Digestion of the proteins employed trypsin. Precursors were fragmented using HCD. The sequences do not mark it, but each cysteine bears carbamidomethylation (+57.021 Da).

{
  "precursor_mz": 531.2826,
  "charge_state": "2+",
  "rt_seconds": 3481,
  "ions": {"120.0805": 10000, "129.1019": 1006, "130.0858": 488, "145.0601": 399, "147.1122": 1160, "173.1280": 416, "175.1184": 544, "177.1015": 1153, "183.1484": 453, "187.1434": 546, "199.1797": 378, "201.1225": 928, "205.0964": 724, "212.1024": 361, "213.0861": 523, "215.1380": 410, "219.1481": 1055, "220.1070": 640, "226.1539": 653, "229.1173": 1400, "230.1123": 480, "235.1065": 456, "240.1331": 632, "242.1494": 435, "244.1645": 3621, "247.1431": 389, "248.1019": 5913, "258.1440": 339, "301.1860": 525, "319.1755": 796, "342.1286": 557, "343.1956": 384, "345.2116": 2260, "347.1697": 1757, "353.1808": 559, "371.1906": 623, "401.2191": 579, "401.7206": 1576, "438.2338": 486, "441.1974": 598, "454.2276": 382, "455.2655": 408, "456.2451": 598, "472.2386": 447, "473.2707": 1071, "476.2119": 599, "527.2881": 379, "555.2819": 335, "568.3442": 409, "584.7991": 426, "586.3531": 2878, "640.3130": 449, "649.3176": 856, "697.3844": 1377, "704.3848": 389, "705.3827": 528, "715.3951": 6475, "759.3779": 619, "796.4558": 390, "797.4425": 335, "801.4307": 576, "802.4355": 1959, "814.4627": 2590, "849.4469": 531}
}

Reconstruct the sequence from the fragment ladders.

Precursor (2+) at m/z 531.2826: neutral mass 1060.551 Da.

y series, reading in from the C-terminus, initial value water plus a proton (19.018):
y1 147.1122: +128.0944 = K
y2 244.1645: +97.0523 = P
y3 345.2116: +101.0471 = T
y4 473.2707: +128.0591 = Q
y5 586.3531: +113.0824 = L/I
y6 715.3951: +129.0420 = E
y7 814.4627: +99.0676 = V
Taking the last y ion from MH+ leaves 247.10 = an unread stretch

The b-ion series, read from the N-terminus, with a start of 1.007 (one proton):
b 248.1019: +247.0946 = an unread stretch
b 347.1697: +99.0678 = V
b 476.2119: +129.0422 = E

The steps fix [247.0946 Da]VELQTPK, where a mass stands for residues that they leave open. Mass does not tell L from I, so L stands for either.

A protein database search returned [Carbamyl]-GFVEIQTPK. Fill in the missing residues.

[Carbamyl]-GF weighs 247.096, for the gap of 247.0946.
Total: 1060.555 Da calculated, 1060.551 Da from the precursor.

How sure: 0.99
Annotation: y1+ (147.1122), y2+ (244.1645), y3+ (345.2116), y4+ (473.2707), y5+ (586.3531), y6+ (715.3951), y7+ (814.4627), b2+ (248.1019), b3+ (347.1697), b4+ (476.2119), y1-H2O+ (129.1019), y1-NH3+ (130.0858), y2-H2O+ (226.1539), y4-NH3+ (456.2451), y5-H2O+ (568.3442), y6-H2O+ (697.3844), y7-H2O+ (796.4558), y7-NH3+ (797.4425), a2+ (220.1070), a3+ (319.1755), internal VE-CO (201.1225), internal QT-H2O (212.1024), internal FV-CO (219.1481), internal VE (229.1173), internal QT (230.1123), internal IQ (242.1494), internal FV (247.1431), internal IQT (343.1956), internal EIQ-H2O (353.1808), internal EIQ (371.1906), internal EIQT (472.2386), imm. F (120.0805)